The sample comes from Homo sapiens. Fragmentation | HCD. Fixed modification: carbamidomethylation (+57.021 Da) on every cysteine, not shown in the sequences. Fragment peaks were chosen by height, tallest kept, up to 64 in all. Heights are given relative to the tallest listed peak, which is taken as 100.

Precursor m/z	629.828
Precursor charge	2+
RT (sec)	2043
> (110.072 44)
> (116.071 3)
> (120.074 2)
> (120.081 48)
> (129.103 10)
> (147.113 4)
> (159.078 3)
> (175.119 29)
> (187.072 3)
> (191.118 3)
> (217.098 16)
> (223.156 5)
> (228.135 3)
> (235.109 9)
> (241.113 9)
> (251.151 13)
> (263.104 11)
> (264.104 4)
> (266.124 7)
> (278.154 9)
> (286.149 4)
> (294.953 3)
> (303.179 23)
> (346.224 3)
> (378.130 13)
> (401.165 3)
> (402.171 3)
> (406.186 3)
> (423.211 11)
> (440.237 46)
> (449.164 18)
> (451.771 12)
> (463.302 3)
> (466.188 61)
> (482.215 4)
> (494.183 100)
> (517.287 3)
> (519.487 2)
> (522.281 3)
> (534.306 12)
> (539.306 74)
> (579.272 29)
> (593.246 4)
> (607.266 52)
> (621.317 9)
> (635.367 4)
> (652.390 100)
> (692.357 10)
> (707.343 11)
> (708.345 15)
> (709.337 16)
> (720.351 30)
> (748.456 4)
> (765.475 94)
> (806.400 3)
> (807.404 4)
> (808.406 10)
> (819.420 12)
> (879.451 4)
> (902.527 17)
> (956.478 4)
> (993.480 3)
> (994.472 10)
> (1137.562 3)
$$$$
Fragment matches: 494.18 (b4+); 652.39 (y5+); 765.48 (y6+); 539.31 (y4+); 466.19 (a4+); 607.27 (b5+); 440.24 (y3+); 110.07 (H immonium); 720.35 (b6+); 175.12 (y1+); 579.27 (a5+); 303.18 (y2+); 902.53 (y7+); 251.15 (int HL); 451.77 (y7++); 819.42 (b7+); 423.21 (y3-NH3+); 692.36 (a6+); 621.32 (precursor-NH3++); 266.12 (int HQ); 223.16 (int HL-CO); 286.15 (y2-NH3+); 635.37 (y5-NH3+); 956.48 (b8+); 522.28 (y4-NH3+); 517.29 (y8++); 463.30 (int HLIV)
Putative peptide: [Gln->pyro-Glu]-QNMHLIVHQR (confident, 99%)
Formula: C54H87N19O14S
Bonds covered: 8 of 9
Protein: Endothelial zinc finger protein induced by tumor necrosis factor alpha (ZNF71, Q9NQZ8)
Location: 253-262